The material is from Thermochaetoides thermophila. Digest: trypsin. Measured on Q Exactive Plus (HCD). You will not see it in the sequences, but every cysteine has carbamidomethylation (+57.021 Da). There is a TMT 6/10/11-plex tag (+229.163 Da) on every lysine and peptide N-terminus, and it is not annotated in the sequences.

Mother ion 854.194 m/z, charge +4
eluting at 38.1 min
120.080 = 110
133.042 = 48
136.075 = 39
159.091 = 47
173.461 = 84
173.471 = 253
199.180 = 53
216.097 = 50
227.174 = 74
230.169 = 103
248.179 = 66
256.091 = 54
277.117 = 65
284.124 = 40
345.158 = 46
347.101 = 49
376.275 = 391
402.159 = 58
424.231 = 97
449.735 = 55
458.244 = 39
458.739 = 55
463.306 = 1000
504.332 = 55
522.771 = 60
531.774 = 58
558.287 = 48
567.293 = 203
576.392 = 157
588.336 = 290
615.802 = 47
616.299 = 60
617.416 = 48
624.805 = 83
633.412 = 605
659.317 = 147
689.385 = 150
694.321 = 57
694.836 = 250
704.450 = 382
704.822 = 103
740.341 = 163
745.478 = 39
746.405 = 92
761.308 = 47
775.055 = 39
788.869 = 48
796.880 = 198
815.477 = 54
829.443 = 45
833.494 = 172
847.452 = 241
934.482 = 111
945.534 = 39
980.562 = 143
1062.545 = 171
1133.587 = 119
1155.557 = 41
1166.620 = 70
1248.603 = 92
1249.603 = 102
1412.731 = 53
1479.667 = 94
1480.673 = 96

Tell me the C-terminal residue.
K, that is, lysine.

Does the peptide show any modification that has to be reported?
Modifications to report: none.

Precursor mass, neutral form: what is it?
3412.747 Da; that is (m/z − 1.00728) times 4.

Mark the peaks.
463.306	y2
633.412	y4
376.275	y1
704.450	y5
588.336	b3
847.452	b6
833.494	y6
1062.545	b8
576.392	y3
689.385	b4
980.562	y7
1133.587	b9
934.482	b7
120.080	imm F
230.169	whole tag
1249.603	b10 isotope
1480.673	b12 isotope
1479.667	b12
746.405	b5
1248.603	b10
227.174	int IL
1166.620	y9
277.117	int EF
402.159	int SQAD
815.477	y6-H2O
199.180	int IL-CO
216.097	int SQ
347.101	int ADC
133.042	imm C(cam)
345.158	int CAI
829.443	b6-H2O
458.244	int CAIL

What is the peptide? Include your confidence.
NMITGTSQADCAILIIASGTGEFEAGISK (0.99)

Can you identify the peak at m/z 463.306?
mz=463.306; ion=y2; description=the last 2 residues (SK), charge 1+

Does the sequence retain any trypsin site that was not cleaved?
No missed cleavages.

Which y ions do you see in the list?
y1, y2, y3, y4, y5, y6, y7 and y9.

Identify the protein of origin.
Elongation factor 1-alpha (CTHT_0012210, G0S136, Chaetomium thermophilum), residues 102 to 130.